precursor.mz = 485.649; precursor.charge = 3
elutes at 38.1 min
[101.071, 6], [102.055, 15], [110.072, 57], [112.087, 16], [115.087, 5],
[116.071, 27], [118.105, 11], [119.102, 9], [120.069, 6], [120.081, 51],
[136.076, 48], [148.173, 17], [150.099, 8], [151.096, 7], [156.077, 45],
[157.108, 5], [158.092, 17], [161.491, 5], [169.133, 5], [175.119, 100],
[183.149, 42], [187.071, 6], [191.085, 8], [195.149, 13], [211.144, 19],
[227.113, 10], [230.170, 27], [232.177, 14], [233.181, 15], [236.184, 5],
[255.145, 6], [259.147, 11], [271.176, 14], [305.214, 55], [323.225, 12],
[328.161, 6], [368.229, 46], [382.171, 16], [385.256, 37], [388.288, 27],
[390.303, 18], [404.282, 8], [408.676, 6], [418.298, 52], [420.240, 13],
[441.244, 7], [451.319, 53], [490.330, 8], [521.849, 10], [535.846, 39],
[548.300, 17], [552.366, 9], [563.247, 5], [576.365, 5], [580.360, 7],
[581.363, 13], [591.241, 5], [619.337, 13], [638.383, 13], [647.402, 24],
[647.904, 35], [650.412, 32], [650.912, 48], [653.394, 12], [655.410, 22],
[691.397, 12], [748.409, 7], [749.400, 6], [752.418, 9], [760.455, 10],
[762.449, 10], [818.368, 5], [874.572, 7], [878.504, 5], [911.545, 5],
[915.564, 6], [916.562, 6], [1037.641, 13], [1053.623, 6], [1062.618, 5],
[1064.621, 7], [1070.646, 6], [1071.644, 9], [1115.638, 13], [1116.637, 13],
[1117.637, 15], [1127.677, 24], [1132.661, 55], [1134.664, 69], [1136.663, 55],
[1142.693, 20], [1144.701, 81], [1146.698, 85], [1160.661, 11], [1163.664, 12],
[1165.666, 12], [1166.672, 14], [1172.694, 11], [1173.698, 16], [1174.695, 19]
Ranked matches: {"(+304.21)-LYGK(+304.21)PIR": 0.90}
Theoretical neutral mass: 1453.9266 Da | Explained intensity: 25% | Cleavages seen: 5 of 6 | Protein: Splicing factor 3B subunit 4 (SF3B4, Q15427) | Residues: 79-85 | Observed mass: 1453.925 Da
Assignments: 175.12 (y1), 385.26 (y3), 874.57 (y5), 1037.64 (y6), 418.30 (b1), 581.36 (b2), 638.38 (b3), 535.85 (b4++), 157.11 (y1-H2O), 158.09 (y1-NH3), 271.18 (y2-NH3), 368.23 (y3-NH3), 390.30 (a1), 653.39 (int(YGK(+304.21))), 112.09 (immonium R-NH3), 136.08 (immonium Y), 305.21 (whole tag)

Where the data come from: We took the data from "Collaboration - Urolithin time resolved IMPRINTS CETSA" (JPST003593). The sample comes from Homo sapiens. Conditions of this sample: strain: HEK293; material: cells; fraction: 2. Digestion: trypsin. Mass spectrometer: Q Exactive. Fragmentation method: HCD.